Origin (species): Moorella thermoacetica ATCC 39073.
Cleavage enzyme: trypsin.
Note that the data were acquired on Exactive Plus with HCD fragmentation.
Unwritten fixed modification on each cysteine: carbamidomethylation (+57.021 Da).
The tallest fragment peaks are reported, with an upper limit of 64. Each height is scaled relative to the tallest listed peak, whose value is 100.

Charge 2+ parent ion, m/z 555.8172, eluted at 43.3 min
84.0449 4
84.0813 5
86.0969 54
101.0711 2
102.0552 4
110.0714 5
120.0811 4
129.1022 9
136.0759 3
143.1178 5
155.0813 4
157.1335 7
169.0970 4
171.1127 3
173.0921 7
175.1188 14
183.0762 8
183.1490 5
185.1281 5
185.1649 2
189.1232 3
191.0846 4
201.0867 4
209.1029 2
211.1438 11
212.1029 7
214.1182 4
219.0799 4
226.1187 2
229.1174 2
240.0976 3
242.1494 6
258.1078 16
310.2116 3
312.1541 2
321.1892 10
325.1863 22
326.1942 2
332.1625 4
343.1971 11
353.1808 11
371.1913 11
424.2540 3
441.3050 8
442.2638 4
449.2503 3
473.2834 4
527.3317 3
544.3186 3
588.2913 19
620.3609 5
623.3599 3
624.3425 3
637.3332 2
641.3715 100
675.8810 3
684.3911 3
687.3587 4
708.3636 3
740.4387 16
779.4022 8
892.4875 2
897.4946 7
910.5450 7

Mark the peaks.
175.12  y1 +R
473.28  y5
544.32  y6 +A
641.37  y7 +P
321.19  y7++
740.44  y8 +V
910.55  y10 +GL
201.09  b2 +EA
258.11  b3 +G
371.19  b4 +L
624.34  y7-NH3
183.08  b2-H2O
240.10  b3-H2O
353.18  b4-H2O
102.06  a1
173.09  a2
343.20  a4
143.12  GL-CO internal
169.10  PA internal
171.11  GL internal
226.12  PAG internal
242.15  AGL internal
310.21  LVP internal
325.19  VPAG internal
84.04  imm E-H2O
86.10  imm L/I

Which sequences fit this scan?
EAGLVPAGLGAR
Reliability: near certain, 99%
Alternative assignments: -

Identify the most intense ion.
The signal at m/z 641.3715 is annotated y7: the last 7 residues (PAGLGAR), charge 1+.

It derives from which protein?
Aminomethyltransferase (gcvT, Q2RH46), residues 219 to 230 (shared; other genes: 1).

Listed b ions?
b2, b3 and b4.

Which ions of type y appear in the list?
y1, y5, y6, y7, y8 and y10.